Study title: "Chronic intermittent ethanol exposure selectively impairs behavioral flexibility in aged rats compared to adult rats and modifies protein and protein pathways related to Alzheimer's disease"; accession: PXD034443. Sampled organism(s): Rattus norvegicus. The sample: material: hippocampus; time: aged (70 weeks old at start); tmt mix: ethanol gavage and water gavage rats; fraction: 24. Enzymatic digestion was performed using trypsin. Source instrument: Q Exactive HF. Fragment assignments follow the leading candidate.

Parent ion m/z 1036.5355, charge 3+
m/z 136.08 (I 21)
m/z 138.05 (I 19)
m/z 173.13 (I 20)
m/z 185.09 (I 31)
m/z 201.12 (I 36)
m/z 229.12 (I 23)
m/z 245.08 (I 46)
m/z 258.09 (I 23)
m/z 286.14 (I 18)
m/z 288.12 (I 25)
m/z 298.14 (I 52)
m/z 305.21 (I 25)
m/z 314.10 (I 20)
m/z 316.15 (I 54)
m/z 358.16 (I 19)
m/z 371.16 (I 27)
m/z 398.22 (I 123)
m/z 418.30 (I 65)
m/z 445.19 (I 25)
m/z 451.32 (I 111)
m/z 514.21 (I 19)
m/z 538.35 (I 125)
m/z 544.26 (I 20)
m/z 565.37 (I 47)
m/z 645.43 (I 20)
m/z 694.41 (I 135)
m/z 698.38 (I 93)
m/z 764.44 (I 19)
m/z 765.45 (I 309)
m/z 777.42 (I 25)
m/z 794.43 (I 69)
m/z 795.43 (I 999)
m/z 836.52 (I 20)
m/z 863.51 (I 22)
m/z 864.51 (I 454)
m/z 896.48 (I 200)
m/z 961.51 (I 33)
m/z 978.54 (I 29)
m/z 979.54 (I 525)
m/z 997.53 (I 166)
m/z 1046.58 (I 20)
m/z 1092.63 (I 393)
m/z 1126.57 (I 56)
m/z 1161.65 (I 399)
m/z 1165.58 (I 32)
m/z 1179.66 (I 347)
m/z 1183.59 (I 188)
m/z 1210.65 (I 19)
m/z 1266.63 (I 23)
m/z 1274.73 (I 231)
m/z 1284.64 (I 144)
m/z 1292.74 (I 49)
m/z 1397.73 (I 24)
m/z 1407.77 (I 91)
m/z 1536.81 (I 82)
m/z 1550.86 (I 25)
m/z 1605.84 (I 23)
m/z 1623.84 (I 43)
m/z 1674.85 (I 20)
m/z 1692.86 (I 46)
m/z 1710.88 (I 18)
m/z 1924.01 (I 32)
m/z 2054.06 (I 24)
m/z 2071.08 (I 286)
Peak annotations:
* 451.32 = y1
* 538.35 = y2
* 698.38 = y3
* 795.43 = y4
* 398.22 = y4 2+
* 896.48 = y5
* 997.53 = y6
* 1126.57 = y7
* 1183.59 = y8
* 1284.64 = y9
* 1397.73 = y10
* 418.30 = b1
* 565.37 = b2
* 694.41 = b3
* 765.45 = b4
* 864.51 = b5
* 979.54 = b6
* 1092.63 = b7
* 1179.66 = b8
* 1292.74 = b9
* 1407.77 = b10
* 1536.81 = b11
* 1623.84 = b12
* 1710.88 = b13
* 777.42 = y4-H2O
* 1165.58 = y8-H2O
* 1266.63 = y9-H2O
* 1161.65 = b8-H2O
* 1274.73 = b9-H2O
* 1605.84 = b12-H2O
* 1692.86 = b13-H2O
* 836.52 = a5
* 173.13 = int LS-CO
* 201.12 = int LS
* 229.12 = int DL
* 245.08 = int DE
* 258.09 = int PC(cam)
* 286.14 = int AVD
* 288.12 = int TGE
* 298.14 = int DLS-H2O
* 316.15 = int DLS
* 358.16 = int IDE
* 445.19 = int SIDE
* 305.21 = whole tag
Candidates:
1. (tmtpro)-LFEAVDLSIDESSLTGETTPC(cam)SK(tmtpro): almost certain
PTMs: a TMTpro tag on the N-terminus, carbamidomethylation on C21 and a TMTpro tag on K23; Chemical formula: C122[13C]14H221N27[15N]4O48S; Precursor mass error: -1.0 ppm; Intensity explained: 89%; Bonds covered: 22 of 22; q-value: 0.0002; Source protein: Calcium-transporting ATPase type 2C member 1 (Atp2c1, Q64566); Organism: Rattus norvegicus; Measured neutral mass: 3106.585 Da; Residues the ladder does not order: none